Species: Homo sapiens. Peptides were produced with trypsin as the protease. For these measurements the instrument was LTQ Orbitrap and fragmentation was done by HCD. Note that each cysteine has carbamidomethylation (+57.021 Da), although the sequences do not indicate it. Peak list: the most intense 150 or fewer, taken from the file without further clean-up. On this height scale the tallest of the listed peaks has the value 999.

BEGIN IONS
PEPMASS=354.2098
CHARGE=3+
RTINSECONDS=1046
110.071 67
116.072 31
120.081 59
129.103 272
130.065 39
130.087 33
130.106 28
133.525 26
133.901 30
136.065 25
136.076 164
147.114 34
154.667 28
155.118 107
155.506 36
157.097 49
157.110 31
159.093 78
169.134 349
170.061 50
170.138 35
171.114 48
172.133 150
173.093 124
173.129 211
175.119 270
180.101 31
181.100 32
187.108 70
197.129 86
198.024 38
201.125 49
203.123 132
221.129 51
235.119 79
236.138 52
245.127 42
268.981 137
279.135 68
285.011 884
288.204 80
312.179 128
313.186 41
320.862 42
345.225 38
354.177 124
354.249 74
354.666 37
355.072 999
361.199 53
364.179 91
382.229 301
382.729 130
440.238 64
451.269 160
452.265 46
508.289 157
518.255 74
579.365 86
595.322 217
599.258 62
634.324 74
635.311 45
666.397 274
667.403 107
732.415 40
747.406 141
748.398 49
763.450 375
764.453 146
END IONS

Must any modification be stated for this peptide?
None to report.

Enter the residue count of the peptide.
Residues: 9.

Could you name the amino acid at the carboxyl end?
R = arginine.

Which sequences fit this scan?
TPVPSKYIR
Certainty: high
Alternative assignments: none close

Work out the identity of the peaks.
imm. Y: 136.076
y1-H2O: 157.110
a2: 171.114
y1: 175.119
b2-H2O: 181.100
y2: 288.204
int(PSK): 313.186
y6²⁺: 382.229
y6²⁺ iso1: 382.729
y3: 451.269
y4: 579.365
y5: 666.397
y5 iso1: 667.403
y6: 763.450
y6 iso1: 764.453